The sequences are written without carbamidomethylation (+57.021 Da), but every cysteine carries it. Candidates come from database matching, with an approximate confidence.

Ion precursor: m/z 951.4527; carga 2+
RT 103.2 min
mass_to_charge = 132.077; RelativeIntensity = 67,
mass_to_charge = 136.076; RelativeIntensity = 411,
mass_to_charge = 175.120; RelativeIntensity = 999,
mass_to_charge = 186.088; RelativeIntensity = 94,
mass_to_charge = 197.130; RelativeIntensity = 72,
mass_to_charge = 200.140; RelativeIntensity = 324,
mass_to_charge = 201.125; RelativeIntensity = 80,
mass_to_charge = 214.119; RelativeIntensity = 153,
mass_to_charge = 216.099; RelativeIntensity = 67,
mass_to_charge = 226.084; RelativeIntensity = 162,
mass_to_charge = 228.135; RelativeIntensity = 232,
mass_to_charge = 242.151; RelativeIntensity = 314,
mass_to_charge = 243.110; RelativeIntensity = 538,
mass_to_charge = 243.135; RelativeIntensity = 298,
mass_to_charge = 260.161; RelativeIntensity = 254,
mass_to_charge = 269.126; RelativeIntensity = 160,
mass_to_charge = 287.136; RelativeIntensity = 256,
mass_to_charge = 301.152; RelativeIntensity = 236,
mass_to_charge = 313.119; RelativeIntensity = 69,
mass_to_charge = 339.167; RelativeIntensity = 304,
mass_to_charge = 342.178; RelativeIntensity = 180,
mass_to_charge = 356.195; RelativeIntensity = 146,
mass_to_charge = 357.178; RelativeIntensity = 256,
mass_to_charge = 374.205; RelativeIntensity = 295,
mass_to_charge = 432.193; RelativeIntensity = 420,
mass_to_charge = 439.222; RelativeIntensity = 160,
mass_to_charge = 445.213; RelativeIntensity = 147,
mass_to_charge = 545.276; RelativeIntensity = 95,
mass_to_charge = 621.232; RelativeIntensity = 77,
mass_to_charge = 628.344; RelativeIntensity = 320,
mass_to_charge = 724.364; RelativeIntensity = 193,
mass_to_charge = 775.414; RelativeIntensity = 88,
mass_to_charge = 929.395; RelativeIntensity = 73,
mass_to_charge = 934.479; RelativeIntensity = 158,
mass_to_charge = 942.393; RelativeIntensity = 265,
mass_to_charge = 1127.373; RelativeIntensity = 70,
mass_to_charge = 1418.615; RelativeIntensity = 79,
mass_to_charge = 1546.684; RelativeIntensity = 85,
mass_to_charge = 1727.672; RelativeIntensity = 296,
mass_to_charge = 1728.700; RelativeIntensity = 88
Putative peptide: NIQQGDYEMVISDYAR
Estimated probability: 90%
Modifications: none | Elemental formula: C81H124N22O29S | Error: +14.9 ppm | Bond coverage: 5 of 15 | Protein match: Exocyst complex component 2 (NEMVEDRAFT_v1g247537, A7SUT6) | Measured neutral mass: 1900.891 Da | Order not shown by the fragments: N1-I2, G5-V10, I11-A15
Marked peaks: 175.120 [y1+ +R]; 724.364 [y6+]; 1418.615 [y12+]; 1546.684 [y13+ +Q]; 228.135 [b2+ +NI]; 356.195 [b3+ +Q]; 339.167 [b3-NH3+]; 200.140 [a2+]; 136.076 [imm(Y)]

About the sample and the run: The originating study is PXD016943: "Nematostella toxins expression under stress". Organism(s): Nematostella vectensis. Sample conditions: material: whole polyps (3 females pooled); strain: North Carolina population; treatment: control (20 °C, normal conditions). Peptides were generated by digestion with trypsin. Data were collected with HCD fragmentation on Q Exactive.